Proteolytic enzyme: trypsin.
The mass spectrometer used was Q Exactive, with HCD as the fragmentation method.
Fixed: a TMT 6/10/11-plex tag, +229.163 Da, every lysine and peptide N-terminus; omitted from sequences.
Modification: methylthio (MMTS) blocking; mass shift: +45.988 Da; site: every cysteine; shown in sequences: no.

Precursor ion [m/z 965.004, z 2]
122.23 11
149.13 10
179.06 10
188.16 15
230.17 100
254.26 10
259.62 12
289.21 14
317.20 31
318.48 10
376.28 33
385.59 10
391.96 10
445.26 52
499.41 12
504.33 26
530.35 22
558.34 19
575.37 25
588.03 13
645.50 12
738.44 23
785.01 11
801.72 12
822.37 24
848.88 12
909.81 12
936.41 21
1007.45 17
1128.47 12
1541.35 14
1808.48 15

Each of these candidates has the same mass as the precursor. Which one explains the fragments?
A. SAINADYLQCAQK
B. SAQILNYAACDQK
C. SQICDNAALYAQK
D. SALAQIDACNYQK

C fits best.

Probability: 99%
What each peak is: 230.17: tag ion, 445.26: b2, 376.28: y1, 317.20: b1, 504.33: y2, 575.37: y3, 822.37: b5, 738.44: y4, 530.35: a3, 936.41: b6, 558.34: b3, 1007.45: b7, 289.21: a1